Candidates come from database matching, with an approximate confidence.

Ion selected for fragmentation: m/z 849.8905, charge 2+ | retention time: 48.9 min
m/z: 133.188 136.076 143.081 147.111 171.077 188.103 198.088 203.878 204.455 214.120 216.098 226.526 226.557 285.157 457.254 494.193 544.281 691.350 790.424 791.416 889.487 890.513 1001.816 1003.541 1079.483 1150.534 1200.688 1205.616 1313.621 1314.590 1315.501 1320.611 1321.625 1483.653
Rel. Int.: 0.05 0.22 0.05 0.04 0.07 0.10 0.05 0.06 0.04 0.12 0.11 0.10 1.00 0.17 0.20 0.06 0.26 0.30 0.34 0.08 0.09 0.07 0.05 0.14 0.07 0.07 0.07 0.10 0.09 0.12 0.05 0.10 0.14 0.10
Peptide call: NTYDSDNVVFSPQGR, high
Elemental formula: C72H107N21O27; Precursor mass error: +1.1 ppm; Intensity explained: 50%; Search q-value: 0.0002; Precursor neutral mass: 1697.766 Da
Fragment matches: 790.424 y7 | 691.350 y6 | 544.281 y5 | 136.076 imm Y | 457.254 y4 | 1003.541 y9 | 1321.625 y12 isotope | 214.120 NV internal | 216.098 b2 | 1320.611 y12 | 1483.653 y13 | 188.103 a2 | 889.487 y8 | 494.193 b4 | 198.088 b2-18

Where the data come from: Species: Fomitopsis pinicola. Enzyme used for proteolysis: trypsin. Which instrument? Orbitrap Exploris 480.